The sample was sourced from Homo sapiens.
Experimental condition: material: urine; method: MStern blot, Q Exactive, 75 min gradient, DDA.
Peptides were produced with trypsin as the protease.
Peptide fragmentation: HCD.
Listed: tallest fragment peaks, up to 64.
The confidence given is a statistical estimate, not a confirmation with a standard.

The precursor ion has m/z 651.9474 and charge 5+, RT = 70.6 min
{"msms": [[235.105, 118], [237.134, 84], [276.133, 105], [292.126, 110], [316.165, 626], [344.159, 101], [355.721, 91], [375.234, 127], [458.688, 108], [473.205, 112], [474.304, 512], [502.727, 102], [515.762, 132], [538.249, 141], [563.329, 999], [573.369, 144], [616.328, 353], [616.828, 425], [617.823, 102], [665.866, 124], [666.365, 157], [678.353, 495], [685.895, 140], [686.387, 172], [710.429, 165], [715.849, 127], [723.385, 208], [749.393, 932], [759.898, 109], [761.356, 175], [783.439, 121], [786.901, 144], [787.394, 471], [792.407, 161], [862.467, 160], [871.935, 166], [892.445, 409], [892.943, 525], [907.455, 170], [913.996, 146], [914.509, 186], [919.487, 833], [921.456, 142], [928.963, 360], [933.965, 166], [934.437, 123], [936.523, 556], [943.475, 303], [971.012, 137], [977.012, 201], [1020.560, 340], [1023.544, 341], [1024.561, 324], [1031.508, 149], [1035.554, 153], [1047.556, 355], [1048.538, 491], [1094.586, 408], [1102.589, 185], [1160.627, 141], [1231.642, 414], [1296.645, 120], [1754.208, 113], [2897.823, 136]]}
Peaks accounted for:
563.329: y4
678.353: y5 +D
749.393: y6 +A
862.467: y7 +I
919.487: y8 +G
1047.556: y9 +Q
1160.627: y10 +L
685.895: y12 2+ +PL
761.356: b7
538.249: b9 2+ +WQ
786.901: b13 2+
892.445: b15 2+ +PN
515.762: y9-NH3 2+
933.965: b16-H2O 2+
892.943: b15 2+ iso1
Proposed peptide: AAGEREFWQLLRDPNTPLLQGIADYRPK picked at isotope +1
Confidence in the match: 0.60
Close rivals: AAGEREFWQLLRDPN[Deamidated]TPLLQGIADYRPK (0.30)
Deamidation and a 13C precursor both add about 1 Da.
Protein: Transcobalamin-2 (TCN2, P20062)
Protein positions: 388-415
Neutral mass: 3254.701 Da (M+1 peak)